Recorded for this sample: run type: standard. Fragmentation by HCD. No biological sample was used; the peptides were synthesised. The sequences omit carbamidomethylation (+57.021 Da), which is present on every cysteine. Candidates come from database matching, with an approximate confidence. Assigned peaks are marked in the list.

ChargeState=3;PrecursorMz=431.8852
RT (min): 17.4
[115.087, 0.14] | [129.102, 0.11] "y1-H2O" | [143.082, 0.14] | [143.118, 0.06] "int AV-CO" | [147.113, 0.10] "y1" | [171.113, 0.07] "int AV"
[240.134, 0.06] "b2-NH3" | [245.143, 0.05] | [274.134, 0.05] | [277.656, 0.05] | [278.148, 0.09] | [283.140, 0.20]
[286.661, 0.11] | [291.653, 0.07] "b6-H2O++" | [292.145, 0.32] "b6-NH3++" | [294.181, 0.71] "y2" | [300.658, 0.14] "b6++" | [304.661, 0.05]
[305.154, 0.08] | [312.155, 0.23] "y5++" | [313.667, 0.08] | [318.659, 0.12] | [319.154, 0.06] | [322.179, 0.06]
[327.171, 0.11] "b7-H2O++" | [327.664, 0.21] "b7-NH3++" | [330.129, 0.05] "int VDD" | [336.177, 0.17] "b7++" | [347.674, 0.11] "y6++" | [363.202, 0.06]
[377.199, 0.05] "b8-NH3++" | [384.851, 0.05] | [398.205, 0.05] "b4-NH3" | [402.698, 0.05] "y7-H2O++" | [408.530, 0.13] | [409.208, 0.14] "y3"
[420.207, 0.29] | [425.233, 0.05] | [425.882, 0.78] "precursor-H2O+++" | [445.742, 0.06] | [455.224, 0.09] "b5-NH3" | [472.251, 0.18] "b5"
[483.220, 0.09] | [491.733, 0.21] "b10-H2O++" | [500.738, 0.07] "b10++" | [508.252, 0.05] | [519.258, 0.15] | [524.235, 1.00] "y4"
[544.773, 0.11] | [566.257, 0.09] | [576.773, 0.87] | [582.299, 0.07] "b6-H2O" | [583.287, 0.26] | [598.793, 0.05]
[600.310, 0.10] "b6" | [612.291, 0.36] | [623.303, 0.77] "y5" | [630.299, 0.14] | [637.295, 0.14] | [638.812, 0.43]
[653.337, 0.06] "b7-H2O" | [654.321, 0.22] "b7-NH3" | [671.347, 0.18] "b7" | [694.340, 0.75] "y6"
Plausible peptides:
#1 QKASGQAVDDFK (firm)
PTMs: none | Formula: C55H88N16O20 | Monoisotopic mass: 1292.6361 Da | Matched intensity: 61% | Bond coverage: 7 of 11